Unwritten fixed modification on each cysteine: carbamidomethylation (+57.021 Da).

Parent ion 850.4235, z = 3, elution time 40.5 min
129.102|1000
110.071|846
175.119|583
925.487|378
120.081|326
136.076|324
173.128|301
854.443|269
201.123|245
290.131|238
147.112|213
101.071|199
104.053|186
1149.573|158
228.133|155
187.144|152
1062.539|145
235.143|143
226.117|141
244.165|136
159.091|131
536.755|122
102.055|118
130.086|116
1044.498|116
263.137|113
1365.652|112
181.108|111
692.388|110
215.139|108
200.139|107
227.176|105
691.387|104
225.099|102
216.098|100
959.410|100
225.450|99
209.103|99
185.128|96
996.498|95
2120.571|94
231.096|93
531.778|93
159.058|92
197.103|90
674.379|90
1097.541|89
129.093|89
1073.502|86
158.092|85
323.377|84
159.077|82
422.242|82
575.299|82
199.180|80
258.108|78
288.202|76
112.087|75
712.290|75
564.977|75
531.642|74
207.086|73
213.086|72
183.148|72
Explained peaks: 101.071 (imm Q); 102.055 (imm E); 104.053 (imm M); 110.071 (imm H); 112.087 (imm R-NH3); 120.081 (imm F); 136.076 (imm Y); 158.092 (y(1)-NH3+); 159.091 (imm W); 173.128 (internal LS-CO); 175.119 (y(1)+); 181.108 (internal HA-CO); 197.103 (internal SH-CO); 199.180 (internal LL-CO); 200.139 (internal NL-CO); 201.123 (internal LS); 207.086 (internal SH-H2O); 209.103 (internal HA); 216.098 (internal SQ); 225.099 (internal SH); 227.176 (internal LL); 228.133 (internal NL); 288.202 (y(2)+); 290.131 (a(2)+); 531.778 (y(8)++); 536.755 (b(8)++); 575.299 (y(9)++); 691.387 (y(5)+); 854.443 (y(6)+); 925.487 (y(7)+); 959.410 (b(7)+); 1062.539 (y(8)+); 1149.573 (y(9)+)
Call: MWENRQNLLSQSHAYQQFLR 90%
PTMs: none
Formula: C112H169N35O32S
Theoretical neutral mass: 2548.2394 Da
Bond coverage: 9 of 19
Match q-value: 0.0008
Source protein: Spectrin beta chain, non-erythrocytic 1 (Sptbn1, Q62261)
Residues: 1157-1176
Species: Mus musculus
Neutral mass: 2548.249 Da

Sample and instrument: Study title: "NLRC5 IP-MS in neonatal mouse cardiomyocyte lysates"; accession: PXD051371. Sample origin: Mus musculus. Protein cleavage by trypsin. Which instrument and fragmentation? Q Exactive HF and HCD.